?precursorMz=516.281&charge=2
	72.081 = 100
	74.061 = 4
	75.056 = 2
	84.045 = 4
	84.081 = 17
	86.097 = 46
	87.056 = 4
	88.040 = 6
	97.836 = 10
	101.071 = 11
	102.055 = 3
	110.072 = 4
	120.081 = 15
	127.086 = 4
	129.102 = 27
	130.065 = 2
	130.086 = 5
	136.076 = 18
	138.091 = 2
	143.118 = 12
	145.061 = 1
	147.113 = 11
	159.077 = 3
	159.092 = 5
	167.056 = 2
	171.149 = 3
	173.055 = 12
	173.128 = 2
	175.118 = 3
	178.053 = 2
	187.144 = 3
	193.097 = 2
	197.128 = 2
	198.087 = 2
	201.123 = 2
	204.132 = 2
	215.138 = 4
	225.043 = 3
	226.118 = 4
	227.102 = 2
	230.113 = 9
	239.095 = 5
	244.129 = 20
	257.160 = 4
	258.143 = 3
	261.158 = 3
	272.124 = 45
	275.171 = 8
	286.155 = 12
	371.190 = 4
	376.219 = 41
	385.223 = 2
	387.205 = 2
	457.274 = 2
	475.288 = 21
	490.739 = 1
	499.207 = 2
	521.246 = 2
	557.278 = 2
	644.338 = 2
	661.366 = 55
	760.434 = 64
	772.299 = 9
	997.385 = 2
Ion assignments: 72.081 = V immonium, 760.434 = y6, 661.366 = y5, 272.124 = b3, 376.219 = y3, 129.102 = y1-18, 475.288 = y4, 244.129 = a3, 84.081 = K-17 immonium, 173.055 = b2, 286.155 = int(VW), 147.113 = y1, 101.071 = Q immonium, 230.113 = int(TQ), 275.171 = y2, 88.040 = a1, 130.086 = y1-17, 159.092 = W immonium, 74.061 = T immonium, 371.190 = b4, 84.045 = Q-17 immonium, 257.160 = y2-18, 258.143 = y2-17, 387.205 = int(WVT), 173.128 = int(VT-28), 457.274 = y4-18, 201.123 = int(VT), 644.338 = y5-17, 385.223 = int(VVW), 145.061 = a2
Assignment: DGVVWVTQK (confidence 99%)
Mods: none
Molecular formula: C47H74N12O14
Theoretical neutral mass: 1030.5447 Da
Cleavages seen: 7 of 8
Protein: Beta-lactamase (Fjoh_2105, A5FI36)
Protein positions: 133-141

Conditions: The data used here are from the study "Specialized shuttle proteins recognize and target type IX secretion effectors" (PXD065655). The sample was sourced from Flavobacterium johnsoniae. Recorded for this sample: strain: CJ1827 (streptomycin-resistant derivative of ATCC 17061); material: cell lysate; medium: Casitone Yeast Extract (CYE); extract: anti-GFP co-immunoprecipitation after DSSO cross-linking. The proteins underwent trypsin digestion. Run on Q Exactive Plus. Fragment peaks have been charge-reduced to 1+ wherever their charge could be determined.